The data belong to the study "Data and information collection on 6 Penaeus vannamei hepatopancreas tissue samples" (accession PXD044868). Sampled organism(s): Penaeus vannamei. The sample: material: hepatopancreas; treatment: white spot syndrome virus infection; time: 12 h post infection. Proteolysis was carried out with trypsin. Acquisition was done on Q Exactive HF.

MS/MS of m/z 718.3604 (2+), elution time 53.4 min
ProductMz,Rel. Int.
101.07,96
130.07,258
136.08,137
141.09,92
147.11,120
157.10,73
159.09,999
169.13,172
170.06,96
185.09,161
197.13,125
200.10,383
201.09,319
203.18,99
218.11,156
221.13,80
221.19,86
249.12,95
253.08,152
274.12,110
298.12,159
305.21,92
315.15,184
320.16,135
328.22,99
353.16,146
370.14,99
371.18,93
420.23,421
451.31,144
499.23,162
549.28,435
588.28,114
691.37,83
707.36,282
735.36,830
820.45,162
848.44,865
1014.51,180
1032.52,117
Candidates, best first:
1. [+304.2054]-DEWLPSWQA, high, 99%
Chemical formula: C60[13C]7H94N15[15N]O19 | Theoretical neutral mass: 1434.7086 Da | Precursor mass error: -1.7 ppm | Intensity explained: 70% | Cleavage: one end was not made by the enzyme | Order not shown by the fragments: P5-S6, Q8-A9
What each peak is: 101.07 (Q immonium); 157.10 (int PS-CO); 159.09 (W immonium); 185.09 (int PS); 200.10 (y2-H2O); 201.09 (y2-NH3); 218.11 (y2); 274.12 (int SW); 315.15 (int WQ); 420.23 (b1); 499.23 (int PSWQ); 549.28 (b2); 588.28 (y5); 707.36 (a3); 735.36 (b3); 820.45 (a4); 848.44 (b4); 1014.51 (b6-H2O); 1032.52 (b6)